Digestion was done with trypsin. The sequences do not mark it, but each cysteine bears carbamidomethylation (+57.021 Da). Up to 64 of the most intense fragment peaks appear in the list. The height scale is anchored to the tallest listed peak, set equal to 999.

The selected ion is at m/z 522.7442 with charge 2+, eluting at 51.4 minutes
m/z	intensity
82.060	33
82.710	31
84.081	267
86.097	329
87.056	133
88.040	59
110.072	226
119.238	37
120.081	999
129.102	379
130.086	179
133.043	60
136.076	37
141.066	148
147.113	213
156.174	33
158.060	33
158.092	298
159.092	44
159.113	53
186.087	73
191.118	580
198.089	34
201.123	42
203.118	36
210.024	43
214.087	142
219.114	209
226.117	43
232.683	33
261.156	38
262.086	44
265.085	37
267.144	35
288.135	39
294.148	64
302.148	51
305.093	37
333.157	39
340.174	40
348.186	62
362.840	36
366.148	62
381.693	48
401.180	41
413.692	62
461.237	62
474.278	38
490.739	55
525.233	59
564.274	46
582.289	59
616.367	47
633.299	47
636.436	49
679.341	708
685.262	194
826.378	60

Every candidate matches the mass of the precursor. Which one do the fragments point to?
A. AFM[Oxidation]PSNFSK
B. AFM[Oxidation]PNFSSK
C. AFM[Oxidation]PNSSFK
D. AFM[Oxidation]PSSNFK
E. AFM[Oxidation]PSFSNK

E = AFM[Oxidation]PSFSNK.

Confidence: very strong
Fragment assignments:
imm K-NH3	84.081
imm N	87.056
imm F	120.081
y1-H2O	129.102
y1-NH3	130.086
y1	147.113
a2	191.118
b2	219.114
y2	261.156
b3-CH4SO	302.148
y6 2+	340.174
y3	348.186
b3	366.148
y7-CH4SO 2+	381.693
y7 2+	413.692
y5-H2O	564.274
y5	582.289
y6	679.341
y7	826.378
Looks chimeric with: NAFSVNM[Oxidation]VCGSSM[Oxidation]K, 3+, precursor 521.89. Ions: b2 186.087, y2 294.148, b3 333.157, y5 525.233, b6 633.299, y6 685.262